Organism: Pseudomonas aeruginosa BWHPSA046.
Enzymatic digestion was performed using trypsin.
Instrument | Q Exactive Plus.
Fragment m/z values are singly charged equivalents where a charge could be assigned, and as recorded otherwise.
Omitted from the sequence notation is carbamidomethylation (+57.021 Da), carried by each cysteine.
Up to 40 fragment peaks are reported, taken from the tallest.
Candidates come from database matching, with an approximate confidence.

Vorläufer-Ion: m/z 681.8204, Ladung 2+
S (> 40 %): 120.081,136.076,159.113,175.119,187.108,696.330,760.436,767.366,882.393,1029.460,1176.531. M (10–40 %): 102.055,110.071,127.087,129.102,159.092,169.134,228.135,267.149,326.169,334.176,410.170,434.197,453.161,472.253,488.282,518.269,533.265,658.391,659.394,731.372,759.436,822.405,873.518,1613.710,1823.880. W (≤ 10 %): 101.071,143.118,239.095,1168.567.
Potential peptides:
1. SVFFDAYVSGDR | 0.99
Mods: none
Formula: C62H87N15O20
Theoretical neutral mass: 1361.6252 Da
Error: +0.8 ppm
Matched intensity: 63%
Bonds covered: 8 of 11
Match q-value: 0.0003
Residues the ladder does not order: S1-V2, S9-D11
Fragment assignments: imm F = 120.08 | imm Y = 136.08 | a2 = 159.11 | y1 = 175.12 | b2 = 187.11 | b3 = 334.18 | FFD internal = 410.17 | y4 = 434.20 | y5 = 533.27 | y6 = 696.33 | y7 = 767.37 | y8 = 882.39 | y9 = 1029.46 | y10 = 1176.53